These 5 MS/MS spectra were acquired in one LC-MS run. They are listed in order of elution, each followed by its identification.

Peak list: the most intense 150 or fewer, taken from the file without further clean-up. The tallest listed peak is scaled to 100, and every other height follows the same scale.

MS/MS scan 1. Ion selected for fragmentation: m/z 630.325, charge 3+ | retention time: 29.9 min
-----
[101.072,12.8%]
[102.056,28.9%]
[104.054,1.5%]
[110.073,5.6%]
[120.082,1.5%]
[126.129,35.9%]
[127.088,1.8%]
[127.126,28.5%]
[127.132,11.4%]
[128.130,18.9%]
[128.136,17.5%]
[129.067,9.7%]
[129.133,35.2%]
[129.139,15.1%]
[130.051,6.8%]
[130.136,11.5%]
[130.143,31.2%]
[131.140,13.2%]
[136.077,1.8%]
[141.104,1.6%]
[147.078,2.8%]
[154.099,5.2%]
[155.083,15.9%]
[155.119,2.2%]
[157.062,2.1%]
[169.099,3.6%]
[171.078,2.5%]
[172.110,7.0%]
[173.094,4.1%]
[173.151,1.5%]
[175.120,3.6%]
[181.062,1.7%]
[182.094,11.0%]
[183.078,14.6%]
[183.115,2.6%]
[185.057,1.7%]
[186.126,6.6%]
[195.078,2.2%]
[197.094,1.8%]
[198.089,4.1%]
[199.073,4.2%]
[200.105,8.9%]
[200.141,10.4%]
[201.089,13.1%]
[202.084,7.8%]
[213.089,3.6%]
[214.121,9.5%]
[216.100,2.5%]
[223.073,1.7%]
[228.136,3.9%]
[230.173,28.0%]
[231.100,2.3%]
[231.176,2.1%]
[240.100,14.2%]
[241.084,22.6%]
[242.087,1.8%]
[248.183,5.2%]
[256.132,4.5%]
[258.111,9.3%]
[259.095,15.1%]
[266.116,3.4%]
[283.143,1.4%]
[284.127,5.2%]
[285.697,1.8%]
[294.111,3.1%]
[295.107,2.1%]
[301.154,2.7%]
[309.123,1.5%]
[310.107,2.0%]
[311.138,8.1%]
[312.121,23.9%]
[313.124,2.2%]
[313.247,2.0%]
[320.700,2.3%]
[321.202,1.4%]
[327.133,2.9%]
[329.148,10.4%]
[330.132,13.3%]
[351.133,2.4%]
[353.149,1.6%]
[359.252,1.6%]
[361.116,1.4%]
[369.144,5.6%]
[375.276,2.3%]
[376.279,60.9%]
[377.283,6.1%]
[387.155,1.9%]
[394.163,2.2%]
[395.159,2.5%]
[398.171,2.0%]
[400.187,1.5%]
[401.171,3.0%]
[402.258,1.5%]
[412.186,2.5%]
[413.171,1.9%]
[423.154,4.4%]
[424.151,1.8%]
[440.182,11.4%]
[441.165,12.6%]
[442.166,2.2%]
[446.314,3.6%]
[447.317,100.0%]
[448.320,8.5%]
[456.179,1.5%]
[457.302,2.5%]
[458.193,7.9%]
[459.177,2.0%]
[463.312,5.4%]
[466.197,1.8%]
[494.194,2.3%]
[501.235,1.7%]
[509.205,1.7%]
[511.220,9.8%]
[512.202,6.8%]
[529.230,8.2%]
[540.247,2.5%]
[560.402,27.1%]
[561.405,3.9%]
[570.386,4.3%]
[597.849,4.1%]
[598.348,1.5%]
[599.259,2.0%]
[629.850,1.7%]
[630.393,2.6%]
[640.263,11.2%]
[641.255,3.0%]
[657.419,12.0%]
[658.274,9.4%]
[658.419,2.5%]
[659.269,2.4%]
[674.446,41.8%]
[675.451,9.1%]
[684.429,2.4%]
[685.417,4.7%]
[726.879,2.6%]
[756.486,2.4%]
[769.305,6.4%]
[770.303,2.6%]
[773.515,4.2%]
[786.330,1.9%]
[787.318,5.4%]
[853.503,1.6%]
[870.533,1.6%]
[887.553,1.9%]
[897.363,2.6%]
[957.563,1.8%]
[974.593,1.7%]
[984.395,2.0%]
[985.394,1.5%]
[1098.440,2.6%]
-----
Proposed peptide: QAEEAEEQSNVNLAK(+229.16) - high
Cleavages seen: 13 of 14
Order not fixed by the main ion series: Q1-A2
Interpreted peaks: 101.072 -> a1, 102.056 -> imm. E, 126.129 -> reporter ion, 127.126 -> reporter ion, 127.132 -> reporter ion, 128.130 -> reporter ion, 128.136 -> reporter ion, 129.133 -> reporter ion, 129.139 -> reporter ion, 130.136 -> reporter ion, 130.143 -> reporter ion, 131.140 -> reporter ion, 172.110 -> a2, 173.094 -> AE-CO internal, 182.094 -> b2-H2O, 183.078 -> b2-NH3, 186.126 -> NV-CO internal, 198.089 -> QS-H2O internal, 200.105 -> b2, 200.141 -> NL-CO internal, 201.089 -> AE internal, 202.084 -> SN internal, 214.121 -> NV internal, 216.100 -> QS internal, 228.136 -> NL internal, 230.173 -> cleaved tag, 231.100 -> EE-CO internal, 231.176 -> cleaved tag isotope, 240.100 -> EQ-H2O internal, 241.084 -> EE-H2O internal, 242.087 -> EE-H2O internal isotope, 258.111 -> EQ internal, 259.095 -> EE internal, 301.154 -> a3, 311.138 -> b3-H2O, 312.121 -> b3-NH3, 313.124 -> b3-NH3 isotope, 329.148 -> b3, 330.132 -> AEE internal, 359.252 -> y1-NH3, 369.144 -> EEQ-H2O internal, 376.279 -> y1, 377.283 -> y1 isotope, 387.155 -> EEQ internal, 401.171 -> AEEA internal, 440.182 -> b4-H2O, 441.165 -> b4-NH3, 442.166 -> b4-NH3 isotope, 447.317 -> y2, 448.320 -> y2 isotope, 458.193 -> b4, 459.177 -> EEAE internal, 501.235 -> a5, 511.220 -> b5-H2O, 512.202 -> b5-NH3, 529.230 -> b5, 560.402 -> y3, 561.405 -> y3 isotope, 640.263 -> b6-H2O, 657.419 -> y4-NH3, 658.274 -> b6, 658.419 -> y4-NH3 isotope, 674.446 -> y4, 675.451 -> y4 isotope, 756.486 -> y5-NH3, 769.305 -> b7-H2O, 770.303 -> b7-H2O isotope, 773.515 -> y5, 787.318 -> b7, 870.533 -> y6-NH3, 887.553 -> y6, 897.363 -> b8-H2O, 957.563 -> y7-NH3, 974.593 -> y7, 984.395 -> b9-H2O, 985.394 -> b9-H2O isotope, 1098.440 -> b10-H2O

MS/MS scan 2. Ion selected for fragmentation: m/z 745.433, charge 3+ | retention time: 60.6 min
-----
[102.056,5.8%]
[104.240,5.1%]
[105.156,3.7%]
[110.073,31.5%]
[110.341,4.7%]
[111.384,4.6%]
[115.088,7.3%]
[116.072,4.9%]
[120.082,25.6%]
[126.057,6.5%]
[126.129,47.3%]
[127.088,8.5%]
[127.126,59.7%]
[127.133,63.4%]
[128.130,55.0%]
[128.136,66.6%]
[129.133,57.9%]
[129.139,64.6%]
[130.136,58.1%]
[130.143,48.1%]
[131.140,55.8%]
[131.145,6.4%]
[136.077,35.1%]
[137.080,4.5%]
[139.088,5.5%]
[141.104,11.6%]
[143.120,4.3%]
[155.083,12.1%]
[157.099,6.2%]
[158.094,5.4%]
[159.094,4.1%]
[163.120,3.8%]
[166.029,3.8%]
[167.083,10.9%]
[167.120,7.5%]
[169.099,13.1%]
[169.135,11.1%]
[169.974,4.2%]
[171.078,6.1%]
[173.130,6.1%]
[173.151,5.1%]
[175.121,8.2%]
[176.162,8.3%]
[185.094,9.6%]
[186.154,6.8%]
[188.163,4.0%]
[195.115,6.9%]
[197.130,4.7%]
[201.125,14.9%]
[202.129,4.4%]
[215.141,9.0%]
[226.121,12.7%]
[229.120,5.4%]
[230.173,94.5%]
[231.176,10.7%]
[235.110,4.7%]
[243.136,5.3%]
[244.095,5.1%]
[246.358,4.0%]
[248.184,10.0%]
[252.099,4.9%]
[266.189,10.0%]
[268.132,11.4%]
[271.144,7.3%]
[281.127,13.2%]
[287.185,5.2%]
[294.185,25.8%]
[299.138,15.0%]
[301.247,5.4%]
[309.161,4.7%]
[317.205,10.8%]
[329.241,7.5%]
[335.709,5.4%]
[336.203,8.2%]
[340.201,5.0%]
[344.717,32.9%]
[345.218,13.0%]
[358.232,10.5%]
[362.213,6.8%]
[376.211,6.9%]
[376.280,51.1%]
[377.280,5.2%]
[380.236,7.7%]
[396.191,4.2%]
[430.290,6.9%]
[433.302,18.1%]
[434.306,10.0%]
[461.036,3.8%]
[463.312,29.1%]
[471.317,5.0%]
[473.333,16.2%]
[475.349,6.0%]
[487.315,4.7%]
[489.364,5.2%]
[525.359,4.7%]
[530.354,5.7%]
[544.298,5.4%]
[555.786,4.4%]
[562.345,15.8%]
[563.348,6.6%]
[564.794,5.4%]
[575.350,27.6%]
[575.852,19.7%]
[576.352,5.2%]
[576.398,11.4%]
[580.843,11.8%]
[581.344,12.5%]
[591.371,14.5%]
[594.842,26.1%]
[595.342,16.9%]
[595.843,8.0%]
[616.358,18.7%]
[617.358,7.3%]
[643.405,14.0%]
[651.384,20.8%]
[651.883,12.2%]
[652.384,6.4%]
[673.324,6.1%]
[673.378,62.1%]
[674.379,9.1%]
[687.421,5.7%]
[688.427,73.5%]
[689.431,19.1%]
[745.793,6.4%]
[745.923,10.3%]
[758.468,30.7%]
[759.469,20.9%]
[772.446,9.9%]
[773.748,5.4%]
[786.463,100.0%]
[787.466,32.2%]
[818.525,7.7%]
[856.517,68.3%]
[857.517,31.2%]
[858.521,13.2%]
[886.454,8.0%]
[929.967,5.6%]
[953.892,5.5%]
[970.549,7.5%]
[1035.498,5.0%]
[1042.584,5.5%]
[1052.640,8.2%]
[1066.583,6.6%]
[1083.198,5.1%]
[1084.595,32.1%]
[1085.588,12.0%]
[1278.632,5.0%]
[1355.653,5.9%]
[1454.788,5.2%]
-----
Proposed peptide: (+229.16)-SLGEGLPSNPPVPAPQSK(+229.16) picked at isotope +1 - high
Cleavages seen: 15 of 17
Order not fixed by the main ion series: P7-S8, P11-V12
Interpreted peaks: 102.056 -> imm. E, 126.129 -> reporter ion, 127.126 -> reporter ion, 127.133 -> reporter ion, 128.130 -> reporter ion, 128.136 -> reporter ion, 129.133 -> reporter ion, 129.139 -> reporter ion, 130.136 -> reporter ion, 130.143 -> reporter ion, 131.140 -> reporter ion, 131.145 -> reporter ion, 141.104 -> PA-CO internal, 157.099 -> PS-CO internal, 167.083 -> PS-H2O internal, 167.120 -> PP-CO internal, 169.099 -> PA internal, 169.135 -> PV-CO internal, 185.094 -> PS internal, 195.115 -> PP internal, 197.130 -> PV internal, 226.121 -> PQ internal, 230.173 -> cleaved tag, 231.176 -> cleaved tag isotope, 244.095 -> GEG internal, 281.127 -> PSN-H2O internal, 287.185 -> y3-H2O++, 294.185 -> PPV internal, 299.138 -> PSN internal, 309.161 -> NPP internal, 317.205 -> b1, 335.709 -> y4-H2O++, 336.203 -> y4-NH3++, 344.717 -> y4++, 345.218 -> y4++ isotope, 376.280 -> y1, 377.280 -> y1 isotope, 380.236 -> y5++, 396.191 -> PSNP internal, 430.290 -> b2, 463.312 -> y2, 487.315 -> b3, 575.350 -> y9++, 575.852 -> y9++ isotope, 576.352 -> y9++ 2nd isotope, 591.371 -> y3, 616.358 -> b4, 617.358 -> b4 isotope, 673.378 -> b5, 674.379 -> b5 isotope, 688.427 -> y4, 689.431 -> y4 isotope, 758.468 -> a6, 759.469 -> a6 isotope, 772.446 -> y13-NH3++, 786.463 -> b6, 787.466 -> b6 isotope, 856.517 -> y6, 857.517 -> y6 isotope, 858.521 -> y6 2nd isotope, 970.549 -> b8, 1052.640 -> y8, 1066.583 -> b9-H2O, 1084.595 -> b9

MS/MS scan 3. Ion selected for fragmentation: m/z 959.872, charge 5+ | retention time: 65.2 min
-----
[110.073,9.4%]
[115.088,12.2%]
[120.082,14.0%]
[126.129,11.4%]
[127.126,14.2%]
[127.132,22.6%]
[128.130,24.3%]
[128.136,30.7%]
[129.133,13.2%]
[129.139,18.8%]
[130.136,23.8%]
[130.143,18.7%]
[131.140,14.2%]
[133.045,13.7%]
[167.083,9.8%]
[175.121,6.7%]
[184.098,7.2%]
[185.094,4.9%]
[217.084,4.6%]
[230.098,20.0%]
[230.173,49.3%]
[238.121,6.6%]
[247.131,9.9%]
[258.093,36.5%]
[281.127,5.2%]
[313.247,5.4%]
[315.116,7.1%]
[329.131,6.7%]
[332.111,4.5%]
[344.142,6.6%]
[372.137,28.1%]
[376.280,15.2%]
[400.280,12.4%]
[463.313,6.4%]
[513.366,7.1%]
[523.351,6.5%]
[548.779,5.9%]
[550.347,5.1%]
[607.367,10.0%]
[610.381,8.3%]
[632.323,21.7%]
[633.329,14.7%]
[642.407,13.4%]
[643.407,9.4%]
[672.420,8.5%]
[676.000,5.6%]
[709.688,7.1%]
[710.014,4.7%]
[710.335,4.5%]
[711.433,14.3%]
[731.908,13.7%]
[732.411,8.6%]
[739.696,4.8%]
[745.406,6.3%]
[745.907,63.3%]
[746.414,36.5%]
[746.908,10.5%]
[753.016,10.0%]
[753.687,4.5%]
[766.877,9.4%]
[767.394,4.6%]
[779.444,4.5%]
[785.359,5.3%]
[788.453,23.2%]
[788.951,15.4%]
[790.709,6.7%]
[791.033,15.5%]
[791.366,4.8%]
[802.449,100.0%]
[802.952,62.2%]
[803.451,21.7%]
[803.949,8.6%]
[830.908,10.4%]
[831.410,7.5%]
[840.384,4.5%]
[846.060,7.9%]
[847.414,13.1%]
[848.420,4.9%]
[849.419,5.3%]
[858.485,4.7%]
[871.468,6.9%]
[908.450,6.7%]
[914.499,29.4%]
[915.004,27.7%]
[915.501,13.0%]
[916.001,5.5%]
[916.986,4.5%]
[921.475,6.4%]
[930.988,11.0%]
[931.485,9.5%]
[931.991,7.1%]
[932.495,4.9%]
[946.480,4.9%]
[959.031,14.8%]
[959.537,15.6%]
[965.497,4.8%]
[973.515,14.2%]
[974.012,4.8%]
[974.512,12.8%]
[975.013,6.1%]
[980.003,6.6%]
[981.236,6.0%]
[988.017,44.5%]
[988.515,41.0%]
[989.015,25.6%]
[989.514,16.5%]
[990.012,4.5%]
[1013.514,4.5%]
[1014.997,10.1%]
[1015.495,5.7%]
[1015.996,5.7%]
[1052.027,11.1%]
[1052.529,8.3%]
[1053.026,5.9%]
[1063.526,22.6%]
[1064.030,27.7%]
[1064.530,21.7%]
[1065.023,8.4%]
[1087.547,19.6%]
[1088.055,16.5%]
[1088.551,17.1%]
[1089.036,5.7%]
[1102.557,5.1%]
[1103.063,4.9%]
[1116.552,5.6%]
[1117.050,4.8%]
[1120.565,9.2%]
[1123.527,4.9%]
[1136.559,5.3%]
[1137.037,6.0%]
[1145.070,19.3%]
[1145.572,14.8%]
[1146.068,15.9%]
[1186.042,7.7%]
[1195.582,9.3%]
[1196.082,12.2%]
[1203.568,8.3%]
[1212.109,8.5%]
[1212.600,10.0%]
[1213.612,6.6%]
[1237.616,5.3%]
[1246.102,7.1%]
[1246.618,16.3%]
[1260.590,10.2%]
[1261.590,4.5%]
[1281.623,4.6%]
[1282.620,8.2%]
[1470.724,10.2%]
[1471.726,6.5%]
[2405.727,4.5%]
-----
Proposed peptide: (+229.16)-GLLESEDC(+57.02)K(+229.16)LPC(+57.02)NPC(+57.02)ATTN(+0.98)AC(+57.02)DK(+229.16)PIGPC(+57.02)VTNPC(+57.02)VTR picked at isotope +2 - fairly high
Cleavages seen: 23 of 35
Order not fixed by the main ion series: G1-L2, S5-E6, C8-K9, P11-C12, P14-C15, C21-D22, P24-I25, P27-C28, T30-N31, P32-T35
Interpreted peaks: 126.129 -> reporter ion, 127.126 -> reporter ion, 127.132 -> reporter ion, 128.130 -> reporter ion, 128.136 -> reporter ion, 129.133 -> reporter ion, 129.139 -> reporter ion, 130.136 -> reporter ion, 130.143 -> reporter ion, 131.140 -> reporter ion, 133.045 -> imm. C(cam), 175.121 -> y1, 217.084 -> ES internal, 230.098 -> PC(+57.02)-CO internal, 230.173 -> cleaved tag, 258.093 -> PC(+57.02) internal, 315.116 -> GPC(+57.02) internal, 329.131 -> PC(+57.02)A internal, 332.111 -> SED internal, 372.137 -> PC(+57.02)N internal, 400.280 -> b2, 513.366 -> b3, 632.323 -> y5, 633.329 -> DC(+57.02)K(+229.16) internal, 642.407 -> b4, 643.407 -> b4 isotope, 711.433 -> b5-H2O, 745.907 -> b9++, 746.414 -> DC(+57.02)K(+229.16)L internal, 802.449 -> b10++, 802.952 -> b10++ isotope, 803.451 -> b10++ 2nd isotope, 803.949 -> b10++ 3rd isotope, 847.414 -> y7, 848.420 -> y7 isotope, 849.419 -> y7 2nd isotope, 858.485 -> b6, 914.499 -> y14++, 915.004 -> y14++ isotope, 915.501 -> y14++ 2nd isotope, 916.001 -> y14++ 3rd isotope, 930.988 -> b12++, 931.485 -> b12++ isotope, 931.991 -> b12++ 2nd isotope, 932.495 -> b12++ 3rd isotope, 946.480 -> y8, 973.515 -> b7, 974.512 -> b7 isotope, 988.017 -> b13++, 988.515 -> b13++ isotope, 989.015 -> b13++ 2nd isotope, 989.514 -> b13++ 3rd isotope, 1052.027 -> y16++, 1052.529 -> y16++ isotope, 1053.026 -> y16++ 2nd isotope, 1087.547 -> y17++, 1088.055 -> y17++ isotope, 1088.551 -> y17++ 2nd isotope, 1116.552 -> b15++, 1117.050 -> b15++ isotope, 1136.559 -> y18-NH3++, 1145.070 -> y18++, 1145.572 -> y18++ isotope, 1146.068 -> y18++ 2nd isotope, 1195.582 -> y19++, 1196.082 -> y19++ isotope, 1203.568 -> y10, 1246.102 -> y20++, 1260.590 -> y11, 1261.590 -> y11 isotope, 1281.623 -> y21++, 1470.724 -> y13, 1471.726 -> y13 isotope

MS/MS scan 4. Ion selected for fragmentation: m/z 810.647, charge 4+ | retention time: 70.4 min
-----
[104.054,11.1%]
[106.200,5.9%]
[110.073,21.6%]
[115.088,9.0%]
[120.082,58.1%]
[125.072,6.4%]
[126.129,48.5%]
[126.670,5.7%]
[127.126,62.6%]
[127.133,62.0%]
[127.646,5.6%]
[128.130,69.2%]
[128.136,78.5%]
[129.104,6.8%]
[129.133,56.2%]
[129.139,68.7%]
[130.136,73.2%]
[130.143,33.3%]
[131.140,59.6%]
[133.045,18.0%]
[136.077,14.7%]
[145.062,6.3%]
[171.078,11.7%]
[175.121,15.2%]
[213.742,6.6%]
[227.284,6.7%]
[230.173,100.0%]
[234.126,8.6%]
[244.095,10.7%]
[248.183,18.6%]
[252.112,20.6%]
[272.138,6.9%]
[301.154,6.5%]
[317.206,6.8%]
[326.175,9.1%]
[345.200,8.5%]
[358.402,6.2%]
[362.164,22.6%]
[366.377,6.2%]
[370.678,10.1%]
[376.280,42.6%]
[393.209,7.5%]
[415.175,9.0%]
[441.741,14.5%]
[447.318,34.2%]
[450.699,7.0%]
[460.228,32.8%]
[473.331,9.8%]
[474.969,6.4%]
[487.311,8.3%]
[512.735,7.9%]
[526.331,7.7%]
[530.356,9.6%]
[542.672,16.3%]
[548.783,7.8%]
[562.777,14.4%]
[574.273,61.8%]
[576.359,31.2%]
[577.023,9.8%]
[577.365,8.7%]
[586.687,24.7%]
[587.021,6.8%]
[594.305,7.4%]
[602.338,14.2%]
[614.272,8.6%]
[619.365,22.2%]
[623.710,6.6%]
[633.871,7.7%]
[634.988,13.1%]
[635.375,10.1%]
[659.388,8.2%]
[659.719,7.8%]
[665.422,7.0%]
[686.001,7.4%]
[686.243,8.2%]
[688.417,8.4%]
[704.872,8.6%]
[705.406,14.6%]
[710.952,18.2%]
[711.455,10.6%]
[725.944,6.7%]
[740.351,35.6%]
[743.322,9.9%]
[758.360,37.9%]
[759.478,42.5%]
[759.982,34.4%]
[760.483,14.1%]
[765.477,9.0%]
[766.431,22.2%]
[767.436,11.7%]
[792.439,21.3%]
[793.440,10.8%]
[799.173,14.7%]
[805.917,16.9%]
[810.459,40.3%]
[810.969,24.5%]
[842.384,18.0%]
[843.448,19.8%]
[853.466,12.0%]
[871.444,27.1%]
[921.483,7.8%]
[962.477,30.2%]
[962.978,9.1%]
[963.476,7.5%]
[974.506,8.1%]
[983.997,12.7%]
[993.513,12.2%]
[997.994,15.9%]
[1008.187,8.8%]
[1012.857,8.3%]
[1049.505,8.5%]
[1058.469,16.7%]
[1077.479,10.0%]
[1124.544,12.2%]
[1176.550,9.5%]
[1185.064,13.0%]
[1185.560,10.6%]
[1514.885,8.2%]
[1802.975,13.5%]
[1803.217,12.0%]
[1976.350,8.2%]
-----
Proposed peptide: (+229.16)-DDNPSLPPFERPEAEAMC(+57.02)TSFK(+229.16)EN - fairly high
Cleavages seen: 10 of 23
Peptide ends: one end was not made by the enzyme
Order not fixed by the main ion series: P4-S5, P7-E15, M17-T19, K22-N24
Interpreted peaks: 104.054 -> imm. M, 120.082 -> imm. F, 126.129 -> reporter ion, 127.126 -> reporter ion, 127.133 -> reporter ion, 128.130 -> reporter ion, 128.136 -> reporter ion, 129.133 -> reporter ion, 129.139 -> reporter ion, 130.136 -> reporter ion, 130.143 -> reporter ion, 131.140 -> reporter ion, 133.045 -> imm. C(cam), 230.173 -> cleaved tag, 244.095 -> y2-H2O, 317.206 -> a1, 345.200 -> b1, 460.228 -> b2, 574.273 -> b3, 602.338 -> y3-NH3, 619.365 -> y3, 740.351 -> b5-H2O, 758.360 -> b5, 766.431 -> y4, 767.436 -> y4 isotope, 843.448 -> a6, 853.466 -> y5, 871.444 -> b6, 962.477 -> b15++, 962.978 -> b15++ isotope, 963.476 -> b15++ 2nd isotope, 997.994 -> b16++, 1176.550 -> y18-NH3++, 1185.064 -> y18++, 1185.560 -> y18++ isotope

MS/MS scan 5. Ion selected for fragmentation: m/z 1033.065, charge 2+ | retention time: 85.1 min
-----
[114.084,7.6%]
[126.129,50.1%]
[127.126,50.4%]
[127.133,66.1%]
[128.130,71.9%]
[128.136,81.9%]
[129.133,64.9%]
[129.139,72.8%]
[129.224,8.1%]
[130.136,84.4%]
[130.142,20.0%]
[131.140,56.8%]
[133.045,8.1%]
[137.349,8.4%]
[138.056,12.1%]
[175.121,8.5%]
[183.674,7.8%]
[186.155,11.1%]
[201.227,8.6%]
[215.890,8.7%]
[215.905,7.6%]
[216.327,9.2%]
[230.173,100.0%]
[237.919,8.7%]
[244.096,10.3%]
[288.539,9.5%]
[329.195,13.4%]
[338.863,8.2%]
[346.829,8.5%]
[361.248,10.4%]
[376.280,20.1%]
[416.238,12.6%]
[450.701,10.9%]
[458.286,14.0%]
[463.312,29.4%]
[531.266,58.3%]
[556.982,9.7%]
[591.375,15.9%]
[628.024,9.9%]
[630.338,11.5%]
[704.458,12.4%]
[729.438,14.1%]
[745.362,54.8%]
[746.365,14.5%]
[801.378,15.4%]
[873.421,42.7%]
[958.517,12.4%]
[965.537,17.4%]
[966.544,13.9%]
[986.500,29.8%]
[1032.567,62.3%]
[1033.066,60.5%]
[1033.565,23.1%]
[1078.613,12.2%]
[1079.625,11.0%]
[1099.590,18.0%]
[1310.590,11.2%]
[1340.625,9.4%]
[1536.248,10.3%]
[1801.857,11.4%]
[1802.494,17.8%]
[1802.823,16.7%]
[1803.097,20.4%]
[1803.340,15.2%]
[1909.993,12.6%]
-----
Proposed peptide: (+229.16)-GEDVDQLITC(+57.02)IQSK(+229.16) picked at isotope +1 - high
Cleavages seen: 11 of 13
Order not fixed by the main ion series: G1-E2, T9-C10
Interpreted peaks: 126.129 -> reporter ion, 127.126 -> reporter ion, 127.133 -> reporter ion, 128.130 -> reporter ion, 128.136 -> reporter ion, 129.133 -> reporter ion, 129.139 -> reporter ion, 130.136 -> reporter ion, 130.142 -> reporter ion, 131.140 -> reporter ion, 133.045 -> imm. C(cam), 230.173 -> cleaved tag, 244.096 -> DQ internal, 376.280 -> y1, 416.238 -> b2, 463.312 -> y2, 531.266 -> b3, 591.375 -> y3, 630.338 -> b4, 704.458 -> y4, 745.362 -> b5, 746.365 -> b5 isotope, 873.421 -> b6, 958.517 -> a7, 965.537 -> y6, 966.544 -> y6 isotope, 986.500 -> b7, 1032.567 -> parent++, 1033.066 -> parent++ isotope, 1033.565 -> parent++ 2nd isotope, 1078.613 -> y7, 1079.625 -> y7 isotope, 1099.590 -> b8

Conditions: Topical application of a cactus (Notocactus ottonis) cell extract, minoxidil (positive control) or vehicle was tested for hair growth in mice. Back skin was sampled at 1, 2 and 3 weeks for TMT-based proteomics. Skin proteins extracted, FASP trypsin digestion, TMT 10-plex labelling, basic pH reversed-phase stage-tip fractionation into 12 fractions, LC-MS/MS on Q Exactive. Proteins were cut into peptides with trypsin. The instrument was Q Exactive, and the fragmentation method was HCD.